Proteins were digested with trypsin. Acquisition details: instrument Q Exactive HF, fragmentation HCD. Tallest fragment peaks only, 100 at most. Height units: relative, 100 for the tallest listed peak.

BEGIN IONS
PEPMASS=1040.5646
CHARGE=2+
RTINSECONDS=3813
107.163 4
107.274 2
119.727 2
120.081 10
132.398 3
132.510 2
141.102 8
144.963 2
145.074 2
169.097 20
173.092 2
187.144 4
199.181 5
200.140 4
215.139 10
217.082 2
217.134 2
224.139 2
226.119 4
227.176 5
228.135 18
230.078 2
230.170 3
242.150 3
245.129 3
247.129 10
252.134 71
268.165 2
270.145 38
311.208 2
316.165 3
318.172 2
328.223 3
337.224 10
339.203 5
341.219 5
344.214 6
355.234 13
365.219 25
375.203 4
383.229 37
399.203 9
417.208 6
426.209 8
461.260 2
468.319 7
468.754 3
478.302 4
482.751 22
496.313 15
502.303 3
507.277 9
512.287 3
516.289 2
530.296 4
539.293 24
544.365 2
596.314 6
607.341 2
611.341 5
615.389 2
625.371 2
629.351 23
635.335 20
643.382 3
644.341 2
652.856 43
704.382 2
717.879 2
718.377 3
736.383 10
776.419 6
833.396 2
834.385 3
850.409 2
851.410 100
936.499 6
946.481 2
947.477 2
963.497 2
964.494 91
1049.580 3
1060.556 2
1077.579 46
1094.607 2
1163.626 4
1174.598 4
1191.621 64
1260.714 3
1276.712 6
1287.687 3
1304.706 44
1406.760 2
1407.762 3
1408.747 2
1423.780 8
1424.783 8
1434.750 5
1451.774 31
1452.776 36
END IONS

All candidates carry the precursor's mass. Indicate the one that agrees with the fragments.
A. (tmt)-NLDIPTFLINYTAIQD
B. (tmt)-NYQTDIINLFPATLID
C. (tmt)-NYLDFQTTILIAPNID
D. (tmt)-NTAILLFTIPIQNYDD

Option B, (tmt)-NYQTDIINLFPATLID. b and y ions that find a matching peak: 1 for A, 14 for B, 3 for C and 2 for D.

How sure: 99%
Peak assignments: b5 851.410 | b6 964.494 | internal PAT-H2O 252.134 | b8 1191.621 | b7 1077.579 | b9 1304.706 | internal PAT 270.145 | internal PATL 383.229 | b10 isotope 1452.776 | b10 1451.774 | y6 629.351 | b3 635.335 | internal PA 169.097 | internal IN 228.135 | internal PATLI 496.313 | Imm-F 120.081 | b4 736.383 | y2 247.129 | internal TL 215.139 | b2 507.277 | internal PA-CO 141.102 | a10 isotope 1424.783 | a10 1423.780 | a9 1276.712 | b1 344.214 | a6 936.499 | y7 776.419 | internal IIN 341.219 | internal II-CO 199.181 | internal II 227.176 | b10-NH3 1434.750 | y6-H2O 611.341 | internal IN-CO 200.140 | internal TL-CO 187.144 | a8 1163.626 | b8-NH3 1174.598 | internal NLF 375.203 | internal TLI 328.223 | whole tag 230.170 | internal FP 245.129 | b9-NH3 1287.687 | b5-NH3 834.385 | internal FPA 316.165 | b4-H2O 718.377 | a7 1049.580 | y4 461.260 | internal AT 173.092 | internal TD 217.082 | a3 607.341 | b6-H2O isotope 947.477 | internal FP-CO 217.134 | b7-NH3 1060.556 | b6-H2O 946.481 | b5-H2O 833.396